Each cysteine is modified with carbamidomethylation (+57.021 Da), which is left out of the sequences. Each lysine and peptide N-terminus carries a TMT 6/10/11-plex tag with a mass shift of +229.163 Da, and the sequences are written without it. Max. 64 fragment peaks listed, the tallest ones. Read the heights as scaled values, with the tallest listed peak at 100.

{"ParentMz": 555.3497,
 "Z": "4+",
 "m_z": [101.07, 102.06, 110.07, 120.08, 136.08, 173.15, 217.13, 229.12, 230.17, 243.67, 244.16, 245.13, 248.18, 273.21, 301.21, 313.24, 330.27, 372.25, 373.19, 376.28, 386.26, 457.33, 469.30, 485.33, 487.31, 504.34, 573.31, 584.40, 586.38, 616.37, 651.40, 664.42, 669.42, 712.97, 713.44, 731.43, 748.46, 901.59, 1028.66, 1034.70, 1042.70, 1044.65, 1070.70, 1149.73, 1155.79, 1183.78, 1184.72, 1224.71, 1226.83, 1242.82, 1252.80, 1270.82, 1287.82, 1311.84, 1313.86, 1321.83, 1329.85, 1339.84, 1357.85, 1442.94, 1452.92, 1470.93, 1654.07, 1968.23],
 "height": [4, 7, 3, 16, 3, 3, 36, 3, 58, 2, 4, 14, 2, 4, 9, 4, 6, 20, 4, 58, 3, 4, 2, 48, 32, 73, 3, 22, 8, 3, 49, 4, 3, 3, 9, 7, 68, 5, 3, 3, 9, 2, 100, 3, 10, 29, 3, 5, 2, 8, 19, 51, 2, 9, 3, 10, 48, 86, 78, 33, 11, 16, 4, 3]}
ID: AAIVEKLSSLPFQK 99%
Chemical formula: C95[13C]12H179N20[15N]3O26
Calculated mass: 2217.3705 Da
Intensity explained: 91%
Bond coverage: 13 of 13
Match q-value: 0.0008
Protein match: Nuclear transport factor 2 (NUTF2, P61970)
Protein's organism: Homo sapiens
Neutral mass: 2217.370 Da
Order taken from the database: none
Ion assignments:
- immonium Q, 101.07
- immonium E, 102.06
- immonium F, 120.08
- PF-28 internal, 217.13
- VE internal, 229.12
- whole tag, 230.17
- y2-17^2, 244.16
- PF internal, 245.13
- a1, 273.21
- b1, 301.21
- b2, 372.25
- PFQ internal, 373.19
- y1, 376.28
- a3, 457.33
- b3, 485.33
- y2-17, 487.31
- y2, 504.34
- b4, 584.40
- VEK internal, 586.38
- y3, 651.40
- b5, 713.44
- y4-17, 731.43
- y4, 748.46
- a6, 1042.70
- b6, 1070.70
- a7, 1155.79
- b7, 1183.78
- a8, 1242.82
- b8-18, 1252.80
- b8, 1270.82
- a9, 1329.85
- b9-18, 1339.84
- b9, 1357.85
- a10, 1442.94
- b10-18, 1452.92
- b10, 1470.93

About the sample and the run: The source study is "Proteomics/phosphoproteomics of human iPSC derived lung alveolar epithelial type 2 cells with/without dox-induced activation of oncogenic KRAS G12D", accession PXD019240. Species: Homo sapiens. Conditions of this sample: strain: iPSC line with NKX2-1 GFP and SFTPC tdTomato reporters; material: iPSC-derived alveolar epithelial type 2 cells; genotype: doxycycline-inducible KRAS G12D in AAVS1; extract: whole proteome; tmt mix: doxycycline vs vehicle. Digestion protease: trypsin. Note that the instrument was Q Exactive HF-X. The peak lists were processed by MaxQuant, which moves fragments of known charge to their 1+ m/z.